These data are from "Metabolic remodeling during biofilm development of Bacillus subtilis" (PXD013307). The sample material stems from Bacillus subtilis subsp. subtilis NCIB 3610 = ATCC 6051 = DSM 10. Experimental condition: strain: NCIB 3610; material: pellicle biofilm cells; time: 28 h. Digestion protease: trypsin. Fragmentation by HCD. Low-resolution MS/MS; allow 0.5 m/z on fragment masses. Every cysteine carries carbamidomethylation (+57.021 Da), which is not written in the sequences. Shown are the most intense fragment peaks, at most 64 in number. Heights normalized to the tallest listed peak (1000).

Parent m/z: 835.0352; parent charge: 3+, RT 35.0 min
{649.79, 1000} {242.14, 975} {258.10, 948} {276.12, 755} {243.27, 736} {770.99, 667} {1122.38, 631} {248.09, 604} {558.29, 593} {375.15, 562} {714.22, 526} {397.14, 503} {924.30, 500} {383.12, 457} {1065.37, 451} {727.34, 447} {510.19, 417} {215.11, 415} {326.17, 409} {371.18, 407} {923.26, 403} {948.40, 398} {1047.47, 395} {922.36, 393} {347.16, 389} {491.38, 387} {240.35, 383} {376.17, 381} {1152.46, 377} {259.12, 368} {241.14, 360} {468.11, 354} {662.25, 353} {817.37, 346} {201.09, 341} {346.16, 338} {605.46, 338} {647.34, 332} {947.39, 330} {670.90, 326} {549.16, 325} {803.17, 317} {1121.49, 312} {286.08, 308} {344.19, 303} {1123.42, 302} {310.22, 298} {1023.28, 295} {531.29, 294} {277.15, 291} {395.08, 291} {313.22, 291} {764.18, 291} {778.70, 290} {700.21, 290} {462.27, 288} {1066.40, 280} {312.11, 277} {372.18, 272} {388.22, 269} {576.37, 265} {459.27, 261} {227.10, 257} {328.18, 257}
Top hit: EEGNDTIMCASTGNTSAAAAAYAAR
ID confidence: 90%
Close rivals: nothing close
PTMs: only the fixed ones
Molecular formula: C99H159N31O41S2
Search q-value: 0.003
Order not shown by the fragments: E1-C9, S11-N14, S16-A17, A20-R25
Fragment matches: 312.11 -> y6^2+ | 727.34 -> y16^2+ | 764.18 -> y8 | 922.36 -> y10 | 1023.28 -> y11 | 1121.49 -> b10